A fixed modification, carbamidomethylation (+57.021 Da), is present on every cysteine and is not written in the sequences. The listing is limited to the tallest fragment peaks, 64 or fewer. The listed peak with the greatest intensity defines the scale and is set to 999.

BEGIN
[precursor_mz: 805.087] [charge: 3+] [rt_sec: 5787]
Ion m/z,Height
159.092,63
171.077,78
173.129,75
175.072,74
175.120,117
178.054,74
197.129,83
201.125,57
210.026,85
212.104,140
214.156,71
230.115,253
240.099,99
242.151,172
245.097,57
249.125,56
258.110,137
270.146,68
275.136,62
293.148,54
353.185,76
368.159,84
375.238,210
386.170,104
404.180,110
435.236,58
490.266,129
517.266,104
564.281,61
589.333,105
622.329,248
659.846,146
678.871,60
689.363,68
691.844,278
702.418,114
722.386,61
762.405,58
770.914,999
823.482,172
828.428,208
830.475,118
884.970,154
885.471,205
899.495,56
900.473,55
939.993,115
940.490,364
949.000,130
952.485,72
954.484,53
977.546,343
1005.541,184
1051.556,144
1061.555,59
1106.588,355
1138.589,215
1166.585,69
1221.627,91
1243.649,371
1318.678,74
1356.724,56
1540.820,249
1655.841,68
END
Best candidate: SSTQLQIDPSLHEFQLVDLSR
Confidence in the match: 99%
Mods: none | Elemental formula: C105H169N29O36 | Theoretical neutral mass: 2412.2285 Da | Share of listed intensity explained: 73% | Cleavages seen: 17 of 20 | Source protein: Basement membrane-specific heparan sulfate proteoglycan core protein (HSPG2, P98160) | Taxon: Homo sapiens | Precursor neutral mass: 2412.239 Da | Specificity: one end was not made by the enzyme | Order taken from the database: T3-Q4, L19-S20
Annotation:
SL-CO internal 173.129
b_2 175.072
y_1 175.120
SL internal 201.125
TQ-H2O internal 212.104
QL-CO internal 214.156
TQ internal 230.115
QL internal 242.151
b_3-H2O 258.110
y_3 375.238
b_4-H2O 386.170
b_4 404.180
PSLH internal 435.236
y_4 490.266
b_5 517.266
PSLHE internal 564.281
y_5 589.333
y_10^2 622.329
y_11^2 678.871
y_6 702.418
y_12^2 722.386
y_13-NH3^2 762.405
y_13^2 770.914
y_14^2 828.428
y_7 830.475
y_15^2 884.970
y_15^2 iso1 885.471
y_16-H2O^2 939.993
y_16-NH3^2 940.490
y_16^2 949.000
b_9-H2O 952.485
y_8 977.546
y_17^2 1005.541
y_9 1106.588
y_10 1243.649
y_11 1356.724
y_13 1540.820
y_14 1655.841

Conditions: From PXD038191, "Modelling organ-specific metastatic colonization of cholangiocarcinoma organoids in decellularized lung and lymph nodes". Material from Homo sapiens was analysed. Sample conditions: material: decellularized lung tissue. Proteins were cut into peptides with trypsin. The spectra come from Orbitrap Fusion Lumos, and fragmentation was by HCD.